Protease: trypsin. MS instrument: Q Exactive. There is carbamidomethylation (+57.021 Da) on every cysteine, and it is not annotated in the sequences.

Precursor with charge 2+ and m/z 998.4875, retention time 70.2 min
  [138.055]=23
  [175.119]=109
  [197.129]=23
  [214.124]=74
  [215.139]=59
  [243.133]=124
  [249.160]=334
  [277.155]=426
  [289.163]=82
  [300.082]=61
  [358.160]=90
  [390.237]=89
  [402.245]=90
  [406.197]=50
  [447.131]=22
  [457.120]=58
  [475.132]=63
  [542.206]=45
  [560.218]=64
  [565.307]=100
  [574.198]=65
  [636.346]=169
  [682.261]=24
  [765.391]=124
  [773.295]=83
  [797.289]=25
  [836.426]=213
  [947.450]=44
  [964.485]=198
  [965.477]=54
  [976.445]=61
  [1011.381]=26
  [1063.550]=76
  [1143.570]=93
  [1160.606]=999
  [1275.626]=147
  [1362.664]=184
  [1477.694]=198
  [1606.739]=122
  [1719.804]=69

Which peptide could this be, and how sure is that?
{"LYLEDSDPVQAEAYINR": 0.99}

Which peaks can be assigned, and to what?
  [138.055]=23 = ?
  [175.119]=109 = y1
  [197.129]=23 = internal PV
  [214.124]=74 = ?
  [215.139]=59 = internal LE-28
  [243.133]=124 = internal LE
  [249.160]=334 = a2
  [277.155]=426 = b2
  [289.163]=82 = y2
  [300.082]=61 = ?
  [358.160]=90 = internal LED
  [390.237]=89 = b3
  [402.245]=90 = y3
  [406.197]=50 = internal YLE
  [447.131]=22 = ?
  [457.120]=58 = ?
  [475.132]=63 = ?
  [542.206]=45 = ?
  [560.218]=64 = ?
  [565.307]=100 = y4
  [574.198]=65 = ?
  [636.346]=169 = y5
  [682.261]=24 = ?
  [765.391]=124 = y6
  [773.295]=83 = ?
  [797.289]=25 = ?
  [836.426]=213 = y7
  [947.450]=44 = y8-17
  [964.485]=198 = y8
  [965.477]=54 = ?
  [976.445]=61 = ?
  [1011.381]=26 = ?
  [1063.550]=76 = y9
  [1143.570]=93 = y10-17
  [1160.606]=999 = y10
  [1275.626]=147 = y11
  [1362.664]=184 = y12
  [1477.694]=198 = y13
  [1606.739]=122 = y14
  [1719.804]=69 = y15

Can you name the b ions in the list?
b2 and b3.

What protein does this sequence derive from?
COP9 signalosome complex subunit 4 (DPMN_027047, A0A9D4LSC8), residues 154 to 170.

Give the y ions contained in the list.
y1, y2, y3, y4, y5, y6, y7, y8, y9, y10, y11, y12, y13, y14 and y15.

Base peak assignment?
m/z 1160.606 = y10; the last 10 residues (PVQAEAYINR), charge 1+.